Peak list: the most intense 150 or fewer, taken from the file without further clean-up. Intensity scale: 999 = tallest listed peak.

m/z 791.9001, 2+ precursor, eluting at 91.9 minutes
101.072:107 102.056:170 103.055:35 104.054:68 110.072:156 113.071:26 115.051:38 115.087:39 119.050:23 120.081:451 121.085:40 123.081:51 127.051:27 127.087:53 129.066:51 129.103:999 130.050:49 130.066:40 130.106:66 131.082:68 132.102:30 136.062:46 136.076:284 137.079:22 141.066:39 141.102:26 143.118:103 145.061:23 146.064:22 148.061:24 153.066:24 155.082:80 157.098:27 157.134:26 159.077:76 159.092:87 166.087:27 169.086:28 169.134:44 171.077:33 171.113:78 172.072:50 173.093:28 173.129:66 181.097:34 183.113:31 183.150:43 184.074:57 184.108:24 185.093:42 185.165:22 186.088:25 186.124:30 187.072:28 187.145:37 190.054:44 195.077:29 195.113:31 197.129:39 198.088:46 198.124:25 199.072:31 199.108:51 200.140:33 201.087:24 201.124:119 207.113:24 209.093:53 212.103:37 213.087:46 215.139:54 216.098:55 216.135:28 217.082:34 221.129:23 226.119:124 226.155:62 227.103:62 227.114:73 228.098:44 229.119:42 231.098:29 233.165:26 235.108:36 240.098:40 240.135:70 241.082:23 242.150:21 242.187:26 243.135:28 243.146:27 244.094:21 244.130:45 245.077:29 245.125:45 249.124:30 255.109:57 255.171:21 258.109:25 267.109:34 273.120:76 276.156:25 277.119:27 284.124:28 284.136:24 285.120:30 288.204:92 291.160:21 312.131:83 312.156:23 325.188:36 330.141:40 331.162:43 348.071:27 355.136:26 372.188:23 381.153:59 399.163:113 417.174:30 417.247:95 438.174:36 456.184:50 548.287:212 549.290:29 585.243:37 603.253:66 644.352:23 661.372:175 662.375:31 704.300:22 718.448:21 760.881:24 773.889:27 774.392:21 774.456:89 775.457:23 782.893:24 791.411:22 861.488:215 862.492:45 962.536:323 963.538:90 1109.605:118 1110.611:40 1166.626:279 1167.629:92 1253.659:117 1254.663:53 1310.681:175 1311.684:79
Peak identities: y1 (132.102) | y2 (288.204) | y3 (417.247) | y4 (548.287) | y5 (661.372) | y6 (774.456) | y7 (861.488) | y8 (962.536) | y9 (1109.605) | y10 (1166.626) | y11 (1253.659) | y12 (1310.681) | b2 (115.051) | b3 (172.072) | b4 (273.120) | b5 (330.141) | b6 (417.174) | b4-H2O (255.109) | b5-H2O (312.131) | b6-H2O (399.163) | b7-H2O (456.184) | b8-H2O (603.253) | b9-H2O (704.300) | a4 (245.125) | precursor-H2O++ (782.893) | internal GGT-H2O (198.088) | internal GGT (216.098) | imm E (102.056) | imm M (104.054) | imm F (120.081) | imm F M+1 (121.085) | y4 M+1 (549.290) | y5 M+1 (662.375) | y6 M+1 (775.457) | y7 M+1 (862.492) | y8 M+1 (963.538) | y9 M+1 (1110.611) | y10 M+1 (1167.629) | y11 M+1 (1254.663) | y12 M+1 (1311.684)
Candidates, best first:
- GGGTGSGFTSLLMERL, 99%
PTMs: none
Calculated mass: 1581.7821 Da
Matched intensity: 41%
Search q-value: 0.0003
Precursor neutral mass: 1581.786 Da
Order not shown by the fragments: none

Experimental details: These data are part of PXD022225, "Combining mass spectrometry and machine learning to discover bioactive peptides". The material is from Mus musculus. Sample details: material: brain; strain: C57BL/KS; genotype: Lepr db/+; health: lean control; time: age 15 weeks. The samples were not digested with a protease. The technique used to fragment the peptides was HCD.